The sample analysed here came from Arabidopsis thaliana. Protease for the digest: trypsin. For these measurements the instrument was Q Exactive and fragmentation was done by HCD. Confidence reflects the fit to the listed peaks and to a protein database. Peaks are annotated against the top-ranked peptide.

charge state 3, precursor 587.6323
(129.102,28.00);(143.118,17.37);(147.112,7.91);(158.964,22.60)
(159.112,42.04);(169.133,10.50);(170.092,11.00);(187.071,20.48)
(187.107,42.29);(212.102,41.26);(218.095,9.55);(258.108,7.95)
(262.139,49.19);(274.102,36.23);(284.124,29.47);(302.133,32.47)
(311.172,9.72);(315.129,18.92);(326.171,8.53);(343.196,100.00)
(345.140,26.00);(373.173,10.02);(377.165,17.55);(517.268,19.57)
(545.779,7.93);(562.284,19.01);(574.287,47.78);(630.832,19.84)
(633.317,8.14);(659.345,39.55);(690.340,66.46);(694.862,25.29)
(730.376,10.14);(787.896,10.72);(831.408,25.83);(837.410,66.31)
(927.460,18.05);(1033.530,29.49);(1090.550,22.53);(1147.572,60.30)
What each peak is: y1 147.112; y2 262.139; y3 377.165; y5 562.284; y6 633.317; y7 690.340; y8 837.410; y10 1033.530; y10++ 517.268; y11 1090.550; y11++ 545.779; y12 1147.572; y12++ 574.287; y13++ 630.832; y14++ 659.345; y15++ 694.862; y16++ 730.376; y17++ 787.896; y18++ 831.408; b2 187.107; b3 302.133; b4 373.173; y1-H2O 129.102; b3-H2O 284.124; a2 159.112; int. DA 187.071; int. GGP 212.102; int. DAA 258.108; int. SDA 274.102; int. GGPV 311.172; int. DAAG 315.129; int. SDAA 345.140
Likeliest peptide: VSDAAGLGGPVFGAGKDDK, very high
Molecular formula: C76H121N21O27; Calculated mass: 1759.8741 Da; Precursor mass error: +0.6 ppm; Backbone bonds with an ion: 16 of 18; Protein's organism: Arabidopsis thaliana; Order taken from the database: P10-V11, G15-K16